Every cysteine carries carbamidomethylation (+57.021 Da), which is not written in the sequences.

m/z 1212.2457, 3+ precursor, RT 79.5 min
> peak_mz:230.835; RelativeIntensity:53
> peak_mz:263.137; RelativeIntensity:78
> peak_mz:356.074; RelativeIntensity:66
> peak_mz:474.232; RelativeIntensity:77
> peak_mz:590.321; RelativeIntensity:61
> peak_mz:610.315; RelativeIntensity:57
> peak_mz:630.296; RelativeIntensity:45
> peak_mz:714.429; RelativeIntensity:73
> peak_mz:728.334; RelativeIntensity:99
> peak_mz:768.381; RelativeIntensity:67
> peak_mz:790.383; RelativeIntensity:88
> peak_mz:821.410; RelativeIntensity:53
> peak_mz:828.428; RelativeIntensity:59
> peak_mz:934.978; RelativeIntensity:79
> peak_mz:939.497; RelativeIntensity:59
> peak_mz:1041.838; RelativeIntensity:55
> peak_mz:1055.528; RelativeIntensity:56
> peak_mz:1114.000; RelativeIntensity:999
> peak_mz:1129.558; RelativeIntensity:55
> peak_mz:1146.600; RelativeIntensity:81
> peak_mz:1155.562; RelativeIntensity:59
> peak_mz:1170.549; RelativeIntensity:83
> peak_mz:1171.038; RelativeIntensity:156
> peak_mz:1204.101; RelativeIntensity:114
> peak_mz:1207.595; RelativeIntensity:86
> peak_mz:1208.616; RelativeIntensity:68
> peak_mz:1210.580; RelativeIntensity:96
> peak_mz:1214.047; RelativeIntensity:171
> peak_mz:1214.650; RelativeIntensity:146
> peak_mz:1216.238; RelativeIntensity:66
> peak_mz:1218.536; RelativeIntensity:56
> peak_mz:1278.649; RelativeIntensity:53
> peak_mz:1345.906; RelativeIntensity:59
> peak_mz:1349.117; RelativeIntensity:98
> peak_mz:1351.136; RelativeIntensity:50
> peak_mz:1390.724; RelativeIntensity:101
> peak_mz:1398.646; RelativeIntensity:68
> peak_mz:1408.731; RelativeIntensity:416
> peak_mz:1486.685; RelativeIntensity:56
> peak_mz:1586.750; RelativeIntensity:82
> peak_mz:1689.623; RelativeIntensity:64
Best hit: YVSIFSAAVDELLPEPTEAFPDDDHDILMTQR (confidence 90%)
Theoretical neutral mass: 3633.7185 Da | Error: -0.9 ppm | Matched intensity: 50% | Bonds covered: 9 of 31 | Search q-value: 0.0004 | Taxon: Arabidopsis thaliana | Order not fixed by the main ion series: Y1-V2, S3-I4, S6-A7, D10-L12, P14-F20, P21-R32
Ions assigned: 1114.000 y19²⁺ | 1408.731 b13 | 1390.724 b13-H2O | 728.334 y12²⁺ | 1349.117 y23²⁺ | 1170.549 y20²⁺ | 1586.750 y28²⁺ | 263.137 b2 | 1398.646 y24²⁺ | 768.381 b7 | 610.315 b5 | 821.410 b8-H2O

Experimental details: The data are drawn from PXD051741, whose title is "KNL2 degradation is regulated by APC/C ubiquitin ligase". Biological source: Arabidopsis thaliana. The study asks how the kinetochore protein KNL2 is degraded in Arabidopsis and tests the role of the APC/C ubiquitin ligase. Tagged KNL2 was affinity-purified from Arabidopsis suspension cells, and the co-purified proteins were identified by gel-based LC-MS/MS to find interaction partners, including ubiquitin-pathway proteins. The sample: extract: IgG bead affinity purification, in-gel tryptic digest. Digestion enzyme: trypsin. Measured on maXis.